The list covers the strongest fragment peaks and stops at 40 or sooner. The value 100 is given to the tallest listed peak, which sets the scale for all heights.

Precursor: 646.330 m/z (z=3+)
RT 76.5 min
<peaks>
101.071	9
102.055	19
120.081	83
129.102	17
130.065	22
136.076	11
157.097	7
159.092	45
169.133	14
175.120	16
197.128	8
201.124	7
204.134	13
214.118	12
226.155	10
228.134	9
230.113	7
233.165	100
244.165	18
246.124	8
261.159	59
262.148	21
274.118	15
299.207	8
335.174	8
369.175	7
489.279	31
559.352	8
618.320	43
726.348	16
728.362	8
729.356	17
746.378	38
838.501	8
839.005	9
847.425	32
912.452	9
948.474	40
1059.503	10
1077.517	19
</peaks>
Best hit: LFVGGLSWETTQENLSR (0.99)
Modified residues: none
Calculated mass: 1935.9690 Da
Matched intensity: 81%
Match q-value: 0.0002
Residues whose order the peaks leave open: V3-W8, N14-L15
Peak identities:
<peaks>
101.071	9 = immonium Q
102.055	19 = immonium E
120.081	83 = immonium F
129.102	17 = VG-CO internal
130.065	22 = ?
136.076	11 = ?
157.097	7 = VG internal
159.092	45 = immonium W
169.133	14 = ?
175.120	16 = y1+
197.128	8 = ?
201.124	7 = LS internal
204.134	13 = ?
214.118	12 = VGG internal
226.155	10 = ?
228.134	9 = NL internal
230.113	7 = TQ internal
233.165	100 = a2+
244.165	18 = ?
246.124	8 = SW-CO internal
261.159	59 = b2+
262.148	21 = y2+
274.118	15 = SW internal
299.207	8 = ?
335.174	8 = ?
369.175	7 = ?
489.279	31 = y4+
559.352	8 = ?
618.320	43 = y5+
726.348	16 = ?
728.362	8 = y6-H2O+
729.356	17 = y6-NH3+
746.378	38 = y6+
838.501	8 = ?
839.005	9 = ?
847.425	32 = y7+
912.452	9 = y16++
948.474	40 = y8+
1059.503	10 = y9-H2O+
1077.517	19 = y9+
</peaks>

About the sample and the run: Material from Drosophila melanogaster was analysed. The digest was prepared with trypsin. Tandem mass spectra were obtained on Q Exactive by means of HCD fragmentation.